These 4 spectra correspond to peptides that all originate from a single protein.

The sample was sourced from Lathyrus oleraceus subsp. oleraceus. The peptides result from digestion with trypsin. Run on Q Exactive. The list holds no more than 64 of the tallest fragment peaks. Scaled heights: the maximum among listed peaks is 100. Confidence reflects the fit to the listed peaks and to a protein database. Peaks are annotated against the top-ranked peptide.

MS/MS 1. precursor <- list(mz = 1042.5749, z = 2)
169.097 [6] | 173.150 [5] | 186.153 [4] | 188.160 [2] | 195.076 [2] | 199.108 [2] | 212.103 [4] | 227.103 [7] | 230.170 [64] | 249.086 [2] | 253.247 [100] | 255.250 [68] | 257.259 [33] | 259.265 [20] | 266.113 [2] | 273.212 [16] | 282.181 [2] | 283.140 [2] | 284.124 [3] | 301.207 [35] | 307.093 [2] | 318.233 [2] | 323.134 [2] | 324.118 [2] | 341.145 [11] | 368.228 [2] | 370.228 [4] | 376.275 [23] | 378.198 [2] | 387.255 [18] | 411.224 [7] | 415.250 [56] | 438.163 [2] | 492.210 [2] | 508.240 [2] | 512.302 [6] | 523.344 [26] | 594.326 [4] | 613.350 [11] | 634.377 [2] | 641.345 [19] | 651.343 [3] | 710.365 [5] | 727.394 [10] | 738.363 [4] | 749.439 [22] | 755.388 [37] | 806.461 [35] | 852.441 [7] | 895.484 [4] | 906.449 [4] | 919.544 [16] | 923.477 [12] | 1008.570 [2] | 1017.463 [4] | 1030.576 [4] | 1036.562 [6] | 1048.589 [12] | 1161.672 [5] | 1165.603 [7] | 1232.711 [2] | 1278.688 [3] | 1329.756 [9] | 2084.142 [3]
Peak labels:
ion	m/z
y1	376.28
y2	523.34
y4	749.44
y5	806.46
y6	919.54
y7	1048.59
y8	1161.67
y9	1232.71
y10	1329.76
b1	301.21
b2	415.25
b3	512.30
b4	641.35
b5	755.39
b6	852.44
b7	923.48
b8	1036.56
b9	1165.60
b10	1278.69
y3-H2O	634.38
y7-H2O	1030.58
b5-NH3	738.36
b7-NH3	906.45
a1	273.21
a2	387.26
a4	613.35
a5	727.39
a7	895.48
a8	1008.57
precursor	2084.14
internal-PA	169.10
internal-PE-CO	199.11
internal-NP	212.10
internal-PE	227.10
internal-GPE-H2O	266.11
internal-PAI	282.18
internal-NPA	283.14
internal-GPE	284.12
internal-NPE-H2O	323.13
internal-NPE	341.15
internal-PAIE	411.22
whole tag	230.17
Top hit: (tmt)-ANPENPAIELGPEFK(tmt)
P(correct): 0.99
Alternatives: -

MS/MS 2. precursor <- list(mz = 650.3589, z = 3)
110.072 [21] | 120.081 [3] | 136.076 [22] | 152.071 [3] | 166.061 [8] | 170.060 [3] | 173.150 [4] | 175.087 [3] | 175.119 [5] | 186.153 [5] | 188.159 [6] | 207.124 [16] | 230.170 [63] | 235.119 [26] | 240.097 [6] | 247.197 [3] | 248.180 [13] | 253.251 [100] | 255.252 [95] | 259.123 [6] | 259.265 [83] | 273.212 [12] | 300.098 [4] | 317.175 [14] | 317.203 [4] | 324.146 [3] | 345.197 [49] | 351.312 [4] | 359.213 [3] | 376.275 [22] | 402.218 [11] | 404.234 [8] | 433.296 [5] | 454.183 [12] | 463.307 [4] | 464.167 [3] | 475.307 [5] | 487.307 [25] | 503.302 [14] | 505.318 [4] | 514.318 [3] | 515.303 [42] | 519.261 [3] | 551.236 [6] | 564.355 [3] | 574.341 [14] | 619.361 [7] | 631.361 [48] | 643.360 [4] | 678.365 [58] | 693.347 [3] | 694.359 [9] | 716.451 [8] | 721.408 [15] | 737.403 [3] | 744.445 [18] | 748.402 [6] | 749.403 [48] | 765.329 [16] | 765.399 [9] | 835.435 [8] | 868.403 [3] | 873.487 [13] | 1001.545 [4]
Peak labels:
ion	m/z
y1	376.28
y2	505.32
y3	619.36
y4	748.40
y5	835.44
b1	317.20
b2	404.23
b3	503.30
b4	574.34
b5	631.36
b6	744.45
b7	873.49
b8	1001.55
y2-H2O	487.31
a3	475.31
a6	716.45
whole tag	230.17
Top hit: (tmt)-SSVAGLEQISENEK(tmt)
P(correct): 0.99
Alternatives: -

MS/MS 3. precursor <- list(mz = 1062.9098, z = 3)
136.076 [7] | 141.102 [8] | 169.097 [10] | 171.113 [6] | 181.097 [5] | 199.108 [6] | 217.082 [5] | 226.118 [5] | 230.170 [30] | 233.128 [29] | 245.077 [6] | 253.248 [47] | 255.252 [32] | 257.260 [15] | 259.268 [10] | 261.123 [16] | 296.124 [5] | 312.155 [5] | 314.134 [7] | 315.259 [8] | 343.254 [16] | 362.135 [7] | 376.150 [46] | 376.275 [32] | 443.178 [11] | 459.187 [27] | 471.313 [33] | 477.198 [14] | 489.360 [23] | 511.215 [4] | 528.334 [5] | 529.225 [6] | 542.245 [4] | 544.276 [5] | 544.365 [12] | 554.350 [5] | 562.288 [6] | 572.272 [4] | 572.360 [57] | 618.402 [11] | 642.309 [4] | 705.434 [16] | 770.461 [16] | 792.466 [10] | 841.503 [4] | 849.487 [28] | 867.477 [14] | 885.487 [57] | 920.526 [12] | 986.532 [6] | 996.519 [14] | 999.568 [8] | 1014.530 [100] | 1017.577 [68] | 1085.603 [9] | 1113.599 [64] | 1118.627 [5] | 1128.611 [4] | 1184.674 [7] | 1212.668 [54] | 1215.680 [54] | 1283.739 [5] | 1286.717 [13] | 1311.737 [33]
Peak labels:
ion	m/z
y1	376.28
y2	489.36
y3	618.40
y4	705.43
y5	792.47
y6	849.49
y7	920.53
y8	1017.58
y9	1118.63
y10	1215.68
y11	1286.72
b1	343.25
b2	471.31
b3	572.36
b5	770.46
b6	885.49
b7	1014.53
b8	1113.60
b9	1212.67
b10	1311.74
y8-H2O	999.57
b3-H2O	554.35
b6-H2O	867.48
b7-H2O	996.52
a1	315.26
a3	544.37
a7	986.53
a8	1085.60
a9	1184.67
a10	1283.74
internal-AP-CO	141.10
internal-AP	169.10
internal-TP-CO	171.11
internal-TP-H2O	181.10
internal-TP	199.11
internal-TD	217.08
internal-PAG	226.12
internal-PY-CO	233.13
internal-DE	245.08
internal-PY	261.12
internal-PTD-H2O	296.12
internal-PTD	314.13
internal-PYD	376.15
internal-PTDE	443.18
internal-PYDT	477.20
internal-PAGSSE	529.23
internal-PTDEV	542.25
immonium Y	136.08
whole tag	230.17
Top hit: (tmt)-IQTPTDEVVVPYDTLAPTPAGSSEIK(tmt)
P(correct): 0.99
Alternatives: -

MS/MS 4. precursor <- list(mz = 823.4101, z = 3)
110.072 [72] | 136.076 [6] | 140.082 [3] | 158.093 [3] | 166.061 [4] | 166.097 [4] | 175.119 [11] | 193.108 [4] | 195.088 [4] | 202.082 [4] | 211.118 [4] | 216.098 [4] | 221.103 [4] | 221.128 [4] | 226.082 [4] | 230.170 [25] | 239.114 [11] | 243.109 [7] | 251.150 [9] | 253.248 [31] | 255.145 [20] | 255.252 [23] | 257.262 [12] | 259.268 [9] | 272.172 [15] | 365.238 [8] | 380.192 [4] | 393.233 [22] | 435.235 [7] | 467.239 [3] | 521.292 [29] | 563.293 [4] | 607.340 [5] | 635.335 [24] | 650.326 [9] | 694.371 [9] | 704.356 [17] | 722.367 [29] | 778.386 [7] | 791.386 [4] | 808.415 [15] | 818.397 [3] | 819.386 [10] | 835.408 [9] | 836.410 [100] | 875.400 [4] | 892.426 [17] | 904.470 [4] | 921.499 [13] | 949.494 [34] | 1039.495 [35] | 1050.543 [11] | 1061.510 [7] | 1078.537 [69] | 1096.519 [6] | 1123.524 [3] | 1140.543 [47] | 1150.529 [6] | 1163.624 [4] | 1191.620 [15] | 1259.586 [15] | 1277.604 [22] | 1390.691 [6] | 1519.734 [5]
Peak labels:
ion	m/z
y1	175.12
y2	272.17
y3	435.24
y4	563.29
y5	650.33
y6	778.39
y7	892.43
y8	1039.50
y9	1140.54
y10	1277.60
y11	1390.69
y12	1519.73
b1	393.23
b2	521.29
b3	635.34
b4	722.37
b5	836.41
b6	949.49
b7	1078.54
b8	1191.62
y1-NH3	158.09
y2-NH3	255.15
y7-NH3	875.40
y9-NH3	1123.52
y10-H2O	1259.59
b4-H2O	704.36
b5-H2O	818.40
b5-NH3	819.39
b7-NH3	1061.51
a1	365.24
a3	607.34
a4	694.37
a5	808.42
a6	921.50
a7	1050.54
a8	1163.62
internal-NS	202.08
internal-HT-CO	211.12
internal-QS	216.10
internal-HT-H2O	221.10
internal-HT	239.11
internal-QN	243.11
internal-IH	251.15
internal-EIH	380.19
immonium H	110.07
immonium Y	136.08
whole tag	230.17
Top hit: (tmt)-YQNSNIEIHTFNQSQYPR
P(correct): 0.99
Alternatives: -

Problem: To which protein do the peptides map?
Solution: UTP--glucose-1-phosphate uridylyltransferase (KIW84_021447, A0A9D4Y9Y0, Pisum sativum).

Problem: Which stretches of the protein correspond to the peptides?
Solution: SSVAGLEQISENEK (15-28), IQTPTDEVVVPYDTLAPTPAGSSEIK (51-76), YQNSNIEIHTFNQSQYPR (152-169), ANPENPAIELGPEFK (389-403).

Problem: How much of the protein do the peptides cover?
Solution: They cover 73 of 471 residues (15%).